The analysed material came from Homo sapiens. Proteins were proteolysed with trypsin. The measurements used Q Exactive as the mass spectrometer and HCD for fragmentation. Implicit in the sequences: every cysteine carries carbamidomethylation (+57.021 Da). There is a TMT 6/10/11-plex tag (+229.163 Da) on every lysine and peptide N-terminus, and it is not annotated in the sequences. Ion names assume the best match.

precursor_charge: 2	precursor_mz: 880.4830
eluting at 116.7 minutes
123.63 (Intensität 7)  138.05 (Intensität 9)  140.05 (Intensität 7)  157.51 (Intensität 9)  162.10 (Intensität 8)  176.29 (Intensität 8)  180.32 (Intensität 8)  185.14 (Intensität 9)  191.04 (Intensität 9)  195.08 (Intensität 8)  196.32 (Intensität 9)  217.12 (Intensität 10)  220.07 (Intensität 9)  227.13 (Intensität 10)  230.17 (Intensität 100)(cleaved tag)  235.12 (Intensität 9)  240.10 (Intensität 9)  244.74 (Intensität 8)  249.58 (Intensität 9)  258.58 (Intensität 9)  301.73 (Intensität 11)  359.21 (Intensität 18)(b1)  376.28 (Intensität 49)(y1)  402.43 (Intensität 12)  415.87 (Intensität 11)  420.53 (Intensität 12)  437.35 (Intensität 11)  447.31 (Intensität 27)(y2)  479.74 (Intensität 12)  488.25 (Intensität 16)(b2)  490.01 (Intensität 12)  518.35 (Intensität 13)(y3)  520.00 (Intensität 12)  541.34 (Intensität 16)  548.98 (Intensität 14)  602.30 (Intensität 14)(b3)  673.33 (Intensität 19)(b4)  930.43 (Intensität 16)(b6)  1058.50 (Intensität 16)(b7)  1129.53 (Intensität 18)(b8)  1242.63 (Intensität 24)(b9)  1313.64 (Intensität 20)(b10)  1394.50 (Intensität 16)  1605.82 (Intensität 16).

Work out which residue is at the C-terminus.
K = lysine.

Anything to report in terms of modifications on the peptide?
No, none to report.

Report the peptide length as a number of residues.
12 residues.

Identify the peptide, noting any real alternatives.
EENAEQQALAAK
Probability correct: 0.99

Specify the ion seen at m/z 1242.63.
m/z 1242.63 is labelled b9, which refers to the first 9 residues (EENAEQQAL), charge 1+.